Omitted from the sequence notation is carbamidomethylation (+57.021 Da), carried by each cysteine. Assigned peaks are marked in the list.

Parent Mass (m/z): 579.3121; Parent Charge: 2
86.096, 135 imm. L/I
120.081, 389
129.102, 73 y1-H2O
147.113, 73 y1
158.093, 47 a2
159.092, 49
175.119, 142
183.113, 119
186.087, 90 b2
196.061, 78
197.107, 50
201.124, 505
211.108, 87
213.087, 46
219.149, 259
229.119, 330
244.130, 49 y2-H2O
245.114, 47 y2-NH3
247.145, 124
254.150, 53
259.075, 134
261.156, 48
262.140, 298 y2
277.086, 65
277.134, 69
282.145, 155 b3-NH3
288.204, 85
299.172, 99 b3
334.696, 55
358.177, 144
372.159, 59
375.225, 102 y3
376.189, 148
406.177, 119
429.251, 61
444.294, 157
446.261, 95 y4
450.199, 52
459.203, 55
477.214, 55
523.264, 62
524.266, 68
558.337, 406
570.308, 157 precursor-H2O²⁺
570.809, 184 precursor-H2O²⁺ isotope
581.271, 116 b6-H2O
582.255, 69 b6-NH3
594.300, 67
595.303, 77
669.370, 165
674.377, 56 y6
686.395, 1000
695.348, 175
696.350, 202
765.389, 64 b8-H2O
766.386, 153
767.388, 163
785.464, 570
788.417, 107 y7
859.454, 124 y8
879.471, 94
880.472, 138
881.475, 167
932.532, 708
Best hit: QGLANDIALN(deam)K, high, 98%
Mods: deamidation on N10
Theoretical neutral mass: 1156.6088 Da
Precursor mass error: +0.7 ppm
Intensity explained: 22%

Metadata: The sample was sourced from Prevotella intermedia ATCC 25611 = DSM 20706. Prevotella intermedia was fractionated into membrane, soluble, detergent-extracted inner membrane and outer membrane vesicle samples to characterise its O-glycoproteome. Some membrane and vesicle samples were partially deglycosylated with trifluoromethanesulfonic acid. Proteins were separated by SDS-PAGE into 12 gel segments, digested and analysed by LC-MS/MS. Experimental condition: strain: ATCC 25611. The digest was prepared with trypsin. Measurements were performed with Orbitrap Fusion Lumos as the instrument.